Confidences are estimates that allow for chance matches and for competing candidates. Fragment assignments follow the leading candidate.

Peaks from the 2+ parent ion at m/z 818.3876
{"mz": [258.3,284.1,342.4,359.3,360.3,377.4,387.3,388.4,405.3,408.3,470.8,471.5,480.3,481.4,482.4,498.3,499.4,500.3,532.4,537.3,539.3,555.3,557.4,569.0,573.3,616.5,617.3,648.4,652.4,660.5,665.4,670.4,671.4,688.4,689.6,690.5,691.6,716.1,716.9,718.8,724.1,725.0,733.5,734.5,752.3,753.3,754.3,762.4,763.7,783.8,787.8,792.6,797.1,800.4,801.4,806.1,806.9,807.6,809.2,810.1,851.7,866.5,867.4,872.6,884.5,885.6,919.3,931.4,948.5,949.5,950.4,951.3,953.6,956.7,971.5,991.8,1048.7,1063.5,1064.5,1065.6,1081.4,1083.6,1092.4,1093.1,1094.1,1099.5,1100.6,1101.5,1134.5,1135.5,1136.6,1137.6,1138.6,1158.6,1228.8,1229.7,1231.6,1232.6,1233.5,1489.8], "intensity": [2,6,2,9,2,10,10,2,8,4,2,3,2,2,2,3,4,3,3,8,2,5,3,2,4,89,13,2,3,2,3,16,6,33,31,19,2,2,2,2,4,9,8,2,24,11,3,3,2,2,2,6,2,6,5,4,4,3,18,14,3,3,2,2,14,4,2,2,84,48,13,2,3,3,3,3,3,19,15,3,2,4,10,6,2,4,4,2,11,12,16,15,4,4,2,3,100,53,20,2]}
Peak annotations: y3 +C[Carbamidomethyl]TK 408.3, y4 +E 537.3, y5 +Q 665.4, y6 +S 752.3, y8 +PV 948.5, y9 +D 1063.5, y9^2 532.4, y10 +A 1134.5, y11 +P 1231.6, y11^2 616.5, y12^2 +F 689.6, y13^2 +S 733.5, b3 +LGS 258.3, b4 +F 405.3, b6 +PA 573.3, b7 +D 688.4, b9 +PV 884.5, b10 +S 971.5, b11 +Q 1099.5, y8-NH3 931.4, b4-H2O 387.3, b6-H2O 555.3, b7-H2O 670.4, b9-H2O 866.5, b10-H2O 953.6, b11-H2O 1081.4, prec-H2O^2 809.2, b4-H2O iso1 388.4, b7-H2O iso1 671.4, y6 iso1 753.3, b9 iso1 885.6, y8 iso1 949.5, y9 iso1 1064.5, b11 iso1 1100.6, y11 iso1 1232.6
Best hit: LGSFPADPVSQEC[Carbamidomethyl]TK
Estimated confidence: confident, 99%
Molecular formula: C70H110N18O25S; Share of listed intensity explained: 68%; Neutral mass: 1634.761 Da

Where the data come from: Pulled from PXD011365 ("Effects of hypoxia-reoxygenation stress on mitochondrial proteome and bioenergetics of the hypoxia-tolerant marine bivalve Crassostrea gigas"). Taxonomy: Magallana gigas. Recorded for this sample: material: gill mitochondria; extract: phosphoprotein-enriched mitochondrial proteins. Protein digestion was performed with trypsin. Low-resolution MS/MS; allow 0.5 m/z on fragment masses.